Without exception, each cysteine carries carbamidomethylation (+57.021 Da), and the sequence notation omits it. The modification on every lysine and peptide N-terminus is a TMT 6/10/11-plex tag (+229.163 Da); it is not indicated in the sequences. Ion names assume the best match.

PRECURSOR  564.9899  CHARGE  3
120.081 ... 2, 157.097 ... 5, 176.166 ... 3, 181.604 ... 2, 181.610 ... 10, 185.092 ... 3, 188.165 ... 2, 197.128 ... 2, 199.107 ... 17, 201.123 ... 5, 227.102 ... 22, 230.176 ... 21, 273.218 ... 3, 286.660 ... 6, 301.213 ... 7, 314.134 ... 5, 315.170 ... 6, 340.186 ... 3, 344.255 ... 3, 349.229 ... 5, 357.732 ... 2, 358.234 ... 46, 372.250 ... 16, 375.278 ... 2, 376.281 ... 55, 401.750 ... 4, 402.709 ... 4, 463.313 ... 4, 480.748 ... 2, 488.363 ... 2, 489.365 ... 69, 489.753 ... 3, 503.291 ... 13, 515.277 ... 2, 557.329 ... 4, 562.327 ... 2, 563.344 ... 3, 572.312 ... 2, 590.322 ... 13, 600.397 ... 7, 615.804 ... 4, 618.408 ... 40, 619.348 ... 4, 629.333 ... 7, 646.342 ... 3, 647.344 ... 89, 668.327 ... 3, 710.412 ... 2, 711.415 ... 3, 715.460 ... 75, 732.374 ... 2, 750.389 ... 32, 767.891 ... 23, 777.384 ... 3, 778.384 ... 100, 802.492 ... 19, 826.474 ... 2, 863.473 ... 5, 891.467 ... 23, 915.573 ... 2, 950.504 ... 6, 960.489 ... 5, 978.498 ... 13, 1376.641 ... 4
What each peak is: 157.097 (internal SP-CO), 185.092 (internal SP), 199.107 (internal PE-CO), 201.123 (internal LS), 227.102 (internal PE), 273.218 (a1), 301.213 (b1), 344.255 (a2), 349.229 (y4-H2O++), 358.234 (y4++), 372.250 (b2), 376.281 (y1), 401.750 (y5++), 489.365 (y2), 503.291 (b3), 562.327 (a4), 572.312 (b4-H2O), 590.322 (b4), 600.397 (y3-H2O), 618.408 (y3), 619.348 (a5), 629.333 (b5-H2O), 647.344 (b5), 715.460 (y4), 750.389 (a6), 778.384 (b6), 802.492 (y5), 863.473 (a7), 891.467 (b7), 915.573 (y6), 950.504 (a8), 960.489 (b8-H2O), 978.498 (b8)
Matches: {"AAMSGMLSPELK": "99%"}
Cleavages seen: 11 of 11
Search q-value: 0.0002
Protein: Translation initiation factor IF-2 (infB, P0A706)
Protein's organism: Escherichia coli
Order not fixed by the main ion series: none

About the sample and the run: Species: Escherichia coli. DH5-alpha E. coli grown in LB, lysed, trypsin-digested, TMT-labelled and multiplexed with varying carrier proteome and BSA; analysed on Orbitrap Fusion by data-dependent MS2 or SPS-MS3 with real-time search. Experimental condition: strain: DH5-alpha; material: cell lysate digest; medium: LB broth. For digestion, trypsin was used. Instrument = Orbitrap Fusion; fragmentation = HCD.